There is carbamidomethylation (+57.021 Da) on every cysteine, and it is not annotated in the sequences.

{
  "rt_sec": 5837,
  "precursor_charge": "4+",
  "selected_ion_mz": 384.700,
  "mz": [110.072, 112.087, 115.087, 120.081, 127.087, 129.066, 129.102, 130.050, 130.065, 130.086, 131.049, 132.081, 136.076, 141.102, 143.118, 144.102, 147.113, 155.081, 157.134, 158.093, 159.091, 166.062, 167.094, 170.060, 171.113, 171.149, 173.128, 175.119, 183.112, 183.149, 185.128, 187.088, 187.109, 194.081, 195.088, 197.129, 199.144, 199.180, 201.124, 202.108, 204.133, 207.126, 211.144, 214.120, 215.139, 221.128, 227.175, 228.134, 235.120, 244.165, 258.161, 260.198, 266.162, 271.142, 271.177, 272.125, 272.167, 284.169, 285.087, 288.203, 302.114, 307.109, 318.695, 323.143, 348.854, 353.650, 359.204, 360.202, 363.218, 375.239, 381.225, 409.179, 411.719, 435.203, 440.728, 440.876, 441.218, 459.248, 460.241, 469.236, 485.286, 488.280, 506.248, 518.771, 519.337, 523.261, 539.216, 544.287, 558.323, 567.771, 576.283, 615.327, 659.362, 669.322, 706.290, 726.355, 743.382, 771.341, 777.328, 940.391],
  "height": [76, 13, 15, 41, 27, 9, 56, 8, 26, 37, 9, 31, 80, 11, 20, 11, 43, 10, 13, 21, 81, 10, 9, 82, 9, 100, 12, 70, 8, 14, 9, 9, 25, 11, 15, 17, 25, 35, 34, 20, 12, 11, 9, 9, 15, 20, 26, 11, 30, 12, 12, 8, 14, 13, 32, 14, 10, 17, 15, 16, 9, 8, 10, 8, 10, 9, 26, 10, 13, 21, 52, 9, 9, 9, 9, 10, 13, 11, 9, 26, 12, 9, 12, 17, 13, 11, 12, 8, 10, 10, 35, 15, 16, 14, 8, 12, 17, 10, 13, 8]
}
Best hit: VVWDVGHQAYPHK
Conf.: very strong
PTMs: none
Theoretical neutral mass: 1534.7681 Da
Intensity explained: 38%
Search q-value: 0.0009
Peak identities: 110.072 is imm H | 129.102 is y1-H2O | 130.086 is y1-NH3 | 136.076 is imm Y | 147.113 is y1 | 159.091 is imm W | 171.149 is a2 | 199.144 is b2 | 266.162 is y2-H2O | 272.125 is DVG internal | 284.169 is y2 | 381.225 is y3 | 440.728 is y7++ | 469.236 is y8++ | 518.771 is y9++ | 544.287 is y4 | 567.771 is y10-NH3++ | 576.283 is y10++ | 615.327 is y5 | 669.322 is y11++ | 726.355 is y6-NH3 | 743.382 is y6

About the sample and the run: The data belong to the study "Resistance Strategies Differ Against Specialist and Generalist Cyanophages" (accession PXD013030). Conditions of this sample: organism: Synechococcus; treatment: cyanophage infection. The peptides come from proteins digested with trypsin. Spectra were recorded on Q Exactive using HCD fragmentation.